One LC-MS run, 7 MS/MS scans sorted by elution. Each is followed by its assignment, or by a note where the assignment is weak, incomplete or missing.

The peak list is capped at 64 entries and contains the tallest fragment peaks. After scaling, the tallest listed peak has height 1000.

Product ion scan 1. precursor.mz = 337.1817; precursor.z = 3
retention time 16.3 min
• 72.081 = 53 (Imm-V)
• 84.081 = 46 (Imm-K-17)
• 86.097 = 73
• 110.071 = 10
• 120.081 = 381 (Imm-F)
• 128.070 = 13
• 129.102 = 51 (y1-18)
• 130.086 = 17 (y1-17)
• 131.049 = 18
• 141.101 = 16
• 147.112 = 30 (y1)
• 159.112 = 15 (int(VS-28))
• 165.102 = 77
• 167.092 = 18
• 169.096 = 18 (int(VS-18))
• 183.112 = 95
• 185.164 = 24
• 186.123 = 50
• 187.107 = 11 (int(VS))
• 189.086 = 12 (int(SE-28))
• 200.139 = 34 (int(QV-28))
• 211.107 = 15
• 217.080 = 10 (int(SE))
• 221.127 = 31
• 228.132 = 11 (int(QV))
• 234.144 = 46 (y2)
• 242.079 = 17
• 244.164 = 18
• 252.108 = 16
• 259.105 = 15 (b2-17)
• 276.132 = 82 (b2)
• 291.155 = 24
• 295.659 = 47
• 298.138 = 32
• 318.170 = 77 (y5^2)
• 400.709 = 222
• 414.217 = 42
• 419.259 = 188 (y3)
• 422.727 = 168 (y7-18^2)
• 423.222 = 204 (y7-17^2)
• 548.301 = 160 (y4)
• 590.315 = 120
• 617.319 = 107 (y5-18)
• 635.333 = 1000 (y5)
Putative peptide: FQVSEK[+57.0215]SK
Conf.: 75%
Lower-ranked matches: none

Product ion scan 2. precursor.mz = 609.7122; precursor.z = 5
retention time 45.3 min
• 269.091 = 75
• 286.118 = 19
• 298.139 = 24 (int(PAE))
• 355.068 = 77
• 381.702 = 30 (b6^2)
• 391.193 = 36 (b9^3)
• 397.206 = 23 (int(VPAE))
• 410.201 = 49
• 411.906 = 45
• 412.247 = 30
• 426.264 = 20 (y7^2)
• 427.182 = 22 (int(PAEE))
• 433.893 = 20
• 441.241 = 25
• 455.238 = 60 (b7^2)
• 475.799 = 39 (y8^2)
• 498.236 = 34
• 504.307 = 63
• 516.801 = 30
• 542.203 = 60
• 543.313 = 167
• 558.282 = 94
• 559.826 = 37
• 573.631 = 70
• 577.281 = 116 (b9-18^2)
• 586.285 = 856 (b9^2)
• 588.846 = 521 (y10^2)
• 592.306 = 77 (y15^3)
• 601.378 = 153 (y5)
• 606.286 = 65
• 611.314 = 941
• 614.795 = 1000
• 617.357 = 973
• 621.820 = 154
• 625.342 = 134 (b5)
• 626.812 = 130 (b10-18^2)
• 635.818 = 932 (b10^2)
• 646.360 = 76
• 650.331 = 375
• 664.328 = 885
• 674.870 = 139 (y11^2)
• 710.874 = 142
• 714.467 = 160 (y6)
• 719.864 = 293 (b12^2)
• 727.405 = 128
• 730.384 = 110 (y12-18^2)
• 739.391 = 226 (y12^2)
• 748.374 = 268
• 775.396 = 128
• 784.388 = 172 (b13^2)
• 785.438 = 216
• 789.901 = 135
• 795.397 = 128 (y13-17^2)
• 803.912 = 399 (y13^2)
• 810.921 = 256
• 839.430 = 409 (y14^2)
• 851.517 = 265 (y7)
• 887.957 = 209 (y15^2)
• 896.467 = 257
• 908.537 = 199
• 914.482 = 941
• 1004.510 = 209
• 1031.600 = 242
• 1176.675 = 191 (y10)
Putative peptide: RKPQDHFFDVPAEED[+57.0215]PEVHLGQLKR
Conf.: 45%
Lower-ranked matches: RKPQDHFFDVPAEE[+57.0215]DPEVHLGQLKR (25%)
Same sequence; the site is what is uncertain.

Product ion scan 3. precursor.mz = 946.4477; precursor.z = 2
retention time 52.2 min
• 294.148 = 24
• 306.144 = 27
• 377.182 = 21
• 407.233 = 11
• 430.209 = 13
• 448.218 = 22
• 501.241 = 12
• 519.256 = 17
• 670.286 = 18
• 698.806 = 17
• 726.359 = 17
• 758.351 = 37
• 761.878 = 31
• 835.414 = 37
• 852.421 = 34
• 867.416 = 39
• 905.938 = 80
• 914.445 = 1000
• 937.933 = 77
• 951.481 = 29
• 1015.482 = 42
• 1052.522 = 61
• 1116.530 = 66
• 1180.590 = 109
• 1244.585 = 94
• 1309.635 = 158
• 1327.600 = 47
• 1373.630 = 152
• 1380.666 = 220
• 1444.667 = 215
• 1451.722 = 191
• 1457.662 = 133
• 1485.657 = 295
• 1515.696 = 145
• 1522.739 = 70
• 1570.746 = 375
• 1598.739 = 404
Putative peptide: no peptide assigned

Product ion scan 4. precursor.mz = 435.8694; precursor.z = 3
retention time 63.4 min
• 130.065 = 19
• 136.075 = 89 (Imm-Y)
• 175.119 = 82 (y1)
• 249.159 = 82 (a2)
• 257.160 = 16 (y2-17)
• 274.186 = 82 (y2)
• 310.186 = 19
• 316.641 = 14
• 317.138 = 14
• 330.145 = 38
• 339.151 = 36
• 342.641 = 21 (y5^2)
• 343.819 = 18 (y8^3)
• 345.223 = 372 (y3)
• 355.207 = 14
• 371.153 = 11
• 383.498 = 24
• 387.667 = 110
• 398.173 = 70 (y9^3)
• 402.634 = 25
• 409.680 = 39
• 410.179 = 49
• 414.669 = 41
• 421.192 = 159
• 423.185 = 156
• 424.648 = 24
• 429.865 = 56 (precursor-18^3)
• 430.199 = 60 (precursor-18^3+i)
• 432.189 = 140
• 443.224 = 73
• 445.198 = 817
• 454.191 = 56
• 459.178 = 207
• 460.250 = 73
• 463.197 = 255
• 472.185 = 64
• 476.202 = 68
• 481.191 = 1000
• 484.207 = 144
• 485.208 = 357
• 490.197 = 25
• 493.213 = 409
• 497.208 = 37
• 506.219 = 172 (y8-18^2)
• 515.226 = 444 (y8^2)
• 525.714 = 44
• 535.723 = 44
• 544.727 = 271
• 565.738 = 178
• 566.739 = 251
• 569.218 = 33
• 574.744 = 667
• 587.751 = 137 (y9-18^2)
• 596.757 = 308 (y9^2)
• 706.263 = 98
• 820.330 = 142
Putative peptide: LYPFTWDAVR plus a calcium ion in place of two protons (+37.947 Da), site not determined
Conf.: 90%
Lower-ranked matches: none

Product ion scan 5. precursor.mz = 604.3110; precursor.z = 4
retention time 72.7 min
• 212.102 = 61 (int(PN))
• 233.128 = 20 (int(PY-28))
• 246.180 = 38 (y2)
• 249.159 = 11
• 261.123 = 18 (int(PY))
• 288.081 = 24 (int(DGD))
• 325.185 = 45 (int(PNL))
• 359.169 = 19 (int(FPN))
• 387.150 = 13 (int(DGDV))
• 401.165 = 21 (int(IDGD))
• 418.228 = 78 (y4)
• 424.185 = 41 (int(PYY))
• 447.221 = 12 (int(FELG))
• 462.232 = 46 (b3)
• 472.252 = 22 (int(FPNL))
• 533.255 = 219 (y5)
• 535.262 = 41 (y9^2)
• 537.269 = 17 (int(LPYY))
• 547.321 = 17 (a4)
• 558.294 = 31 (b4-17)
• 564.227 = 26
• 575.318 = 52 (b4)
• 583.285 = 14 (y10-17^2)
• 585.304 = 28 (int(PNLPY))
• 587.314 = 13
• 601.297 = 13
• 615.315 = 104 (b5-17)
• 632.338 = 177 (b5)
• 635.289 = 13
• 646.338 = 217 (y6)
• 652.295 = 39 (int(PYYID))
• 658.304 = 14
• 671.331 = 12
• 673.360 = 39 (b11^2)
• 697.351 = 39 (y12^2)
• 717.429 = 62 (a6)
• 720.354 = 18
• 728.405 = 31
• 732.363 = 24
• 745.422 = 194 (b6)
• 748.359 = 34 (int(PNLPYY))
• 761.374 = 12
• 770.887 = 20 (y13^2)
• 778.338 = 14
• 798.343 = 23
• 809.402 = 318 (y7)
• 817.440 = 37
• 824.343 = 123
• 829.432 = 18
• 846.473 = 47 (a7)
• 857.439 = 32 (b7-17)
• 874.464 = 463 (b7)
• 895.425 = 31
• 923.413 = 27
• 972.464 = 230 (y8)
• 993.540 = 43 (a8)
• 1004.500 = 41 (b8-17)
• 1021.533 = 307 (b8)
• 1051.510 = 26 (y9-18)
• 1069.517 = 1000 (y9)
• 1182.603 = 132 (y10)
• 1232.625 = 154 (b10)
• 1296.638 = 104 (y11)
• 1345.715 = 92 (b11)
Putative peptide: K[+57.0215]FELGLEFPNLPYYIDGDVK
Conf.: 45%
Lower-ranked matches: [+57.0215]-KFELGLEFPNLPYYIDGDVK (25%); KFE[+57.0215]LGLEFPNLPYYIDGDVK (5%)
Same sequence; the site is what is uncertain.

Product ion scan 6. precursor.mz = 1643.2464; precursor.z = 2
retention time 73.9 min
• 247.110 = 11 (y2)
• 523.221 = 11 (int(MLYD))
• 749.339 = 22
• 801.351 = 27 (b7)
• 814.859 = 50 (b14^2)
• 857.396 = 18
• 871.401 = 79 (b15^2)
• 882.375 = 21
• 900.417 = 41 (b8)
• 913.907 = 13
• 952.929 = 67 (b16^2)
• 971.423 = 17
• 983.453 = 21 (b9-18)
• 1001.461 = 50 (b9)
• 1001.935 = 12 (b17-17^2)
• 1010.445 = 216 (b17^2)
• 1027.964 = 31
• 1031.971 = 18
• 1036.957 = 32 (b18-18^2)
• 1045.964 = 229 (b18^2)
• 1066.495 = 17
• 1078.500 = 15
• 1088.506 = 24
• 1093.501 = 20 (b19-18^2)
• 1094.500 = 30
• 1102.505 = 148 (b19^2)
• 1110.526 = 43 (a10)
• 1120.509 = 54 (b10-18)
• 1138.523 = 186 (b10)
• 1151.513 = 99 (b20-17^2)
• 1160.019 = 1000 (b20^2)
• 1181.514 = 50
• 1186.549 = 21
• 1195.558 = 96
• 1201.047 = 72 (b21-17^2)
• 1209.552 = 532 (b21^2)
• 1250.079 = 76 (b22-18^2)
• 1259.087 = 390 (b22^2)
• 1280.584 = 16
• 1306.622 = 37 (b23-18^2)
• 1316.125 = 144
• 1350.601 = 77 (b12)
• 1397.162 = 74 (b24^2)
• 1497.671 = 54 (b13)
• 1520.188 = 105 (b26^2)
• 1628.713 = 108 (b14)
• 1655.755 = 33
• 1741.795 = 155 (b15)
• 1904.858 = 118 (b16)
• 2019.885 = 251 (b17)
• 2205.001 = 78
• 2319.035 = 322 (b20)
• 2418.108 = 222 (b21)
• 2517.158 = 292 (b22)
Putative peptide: TYLNGDHVTHPDFMLYDALDVVLYMDPM
Conf.: 99%
Lower-ranked matches: none
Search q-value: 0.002
Cleavage: one end was not made by the enzyme

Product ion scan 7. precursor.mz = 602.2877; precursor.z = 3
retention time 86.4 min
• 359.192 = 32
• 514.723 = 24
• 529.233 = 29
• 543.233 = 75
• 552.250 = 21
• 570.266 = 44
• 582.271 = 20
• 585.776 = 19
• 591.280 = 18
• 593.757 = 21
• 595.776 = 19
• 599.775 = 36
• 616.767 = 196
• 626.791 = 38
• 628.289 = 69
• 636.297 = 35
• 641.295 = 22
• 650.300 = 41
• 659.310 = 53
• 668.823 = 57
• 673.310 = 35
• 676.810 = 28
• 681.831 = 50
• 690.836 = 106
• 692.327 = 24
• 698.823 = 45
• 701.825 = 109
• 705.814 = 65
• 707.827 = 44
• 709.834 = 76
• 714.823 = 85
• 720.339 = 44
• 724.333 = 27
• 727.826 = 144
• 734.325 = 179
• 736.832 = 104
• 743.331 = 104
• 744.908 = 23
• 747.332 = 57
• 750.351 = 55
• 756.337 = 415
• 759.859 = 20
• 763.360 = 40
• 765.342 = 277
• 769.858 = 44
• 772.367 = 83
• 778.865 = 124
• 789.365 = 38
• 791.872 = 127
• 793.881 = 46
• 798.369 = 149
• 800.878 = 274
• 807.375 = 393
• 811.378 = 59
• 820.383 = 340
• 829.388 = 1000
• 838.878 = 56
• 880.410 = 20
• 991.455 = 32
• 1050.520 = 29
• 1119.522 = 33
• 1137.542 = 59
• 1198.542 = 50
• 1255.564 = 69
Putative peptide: no peptide assigned

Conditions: The sample originates from Solanum tuberosum. GST-StBPA incubated with MBP-StBAK1 kinase domain (30°C, 40 min); FASP digestion with DTT/IAM and trypsin; nanoAcquity nanoLC on a C18 column with a 65 min gradient; Q Exactive, data-dependent top-10 MS/MS. The digestion used trypsin. The peptides were measured on Q Exactive.